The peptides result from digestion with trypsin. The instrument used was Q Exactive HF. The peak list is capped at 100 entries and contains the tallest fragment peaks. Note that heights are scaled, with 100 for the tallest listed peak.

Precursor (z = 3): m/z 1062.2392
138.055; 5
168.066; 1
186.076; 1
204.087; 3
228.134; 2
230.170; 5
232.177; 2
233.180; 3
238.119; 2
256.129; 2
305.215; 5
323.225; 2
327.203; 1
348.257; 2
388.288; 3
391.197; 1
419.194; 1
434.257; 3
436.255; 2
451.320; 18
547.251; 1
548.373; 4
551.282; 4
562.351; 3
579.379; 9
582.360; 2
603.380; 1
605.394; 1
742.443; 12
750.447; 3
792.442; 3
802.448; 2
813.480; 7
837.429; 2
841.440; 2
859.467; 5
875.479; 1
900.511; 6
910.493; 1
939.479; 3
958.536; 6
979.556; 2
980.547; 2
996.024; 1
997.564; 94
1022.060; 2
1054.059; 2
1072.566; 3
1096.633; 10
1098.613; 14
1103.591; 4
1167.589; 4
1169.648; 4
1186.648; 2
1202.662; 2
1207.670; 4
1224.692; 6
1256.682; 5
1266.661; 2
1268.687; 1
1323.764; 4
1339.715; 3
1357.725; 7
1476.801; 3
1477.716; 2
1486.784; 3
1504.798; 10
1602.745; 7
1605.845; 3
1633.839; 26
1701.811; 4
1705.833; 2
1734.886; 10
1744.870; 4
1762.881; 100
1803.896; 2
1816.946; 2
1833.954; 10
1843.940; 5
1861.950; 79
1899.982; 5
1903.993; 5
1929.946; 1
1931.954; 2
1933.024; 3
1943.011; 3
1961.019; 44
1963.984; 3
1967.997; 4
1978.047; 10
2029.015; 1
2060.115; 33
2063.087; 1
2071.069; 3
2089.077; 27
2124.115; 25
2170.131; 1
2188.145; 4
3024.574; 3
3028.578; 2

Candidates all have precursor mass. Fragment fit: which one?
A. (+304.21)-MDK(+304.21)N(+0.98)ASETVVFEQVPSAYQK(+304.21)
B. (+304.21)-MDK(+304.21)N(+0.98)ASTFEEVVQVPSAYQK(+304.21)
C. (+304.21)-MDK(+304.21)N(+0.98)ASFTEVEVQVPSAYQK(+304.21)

Option B, (+304.21)-MDK(+304.21)N(+0.98)ASTFEEVVQVPSAYQK(+304.21). Count of matched b and y ions: 17 for A, 22 for B and 20 for C.

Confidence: very strong, 99%
Peak annotations: 1762.881 (b10), 997.564 (y6), 1861.950 (b11), 1961.019 (b12), 2089.077 (b13), 1633.839 (b9), 451.320 (y1), 1098.613 (b4), 742.443 (y3), 1096.633 (y7), 1504.798 (b8), 1734.886 (a10), 1833.954 (a11), 579.379 (y2), 1357.725 (b7), 813.480 (y4), 900.511 (y5), 1224.692 (y8), 1256.682 (b6), 1843.940 (b11-H2O), 305.215 (whole tag), 1323.764 (y9), 2188.145 (b14), 1744.870 (b10-H2O), 1169.648 (b5), 551.282 (b2), 1207.670 (y8-NH3), 1943.011 (b12-H2O), 1933.024 (a12), 1476.801 (a8), 1605.845 (a9), 2071.069 (b13-H2O), 1339.715 (b7-H2O), 1486.784 (b8-H2O), 562.351 (y2-NH3), 228.134 (internal VQ), 256.129 (internal PSA), 979.556 (y6-H2O), 238.119 (internal PSA-H2O), 436.255 (b1), 547.251 (internal PSAYQ), 419.194 (internal PSAY), 2170.131 (b14-H2O), 327.203 (internal VVQ)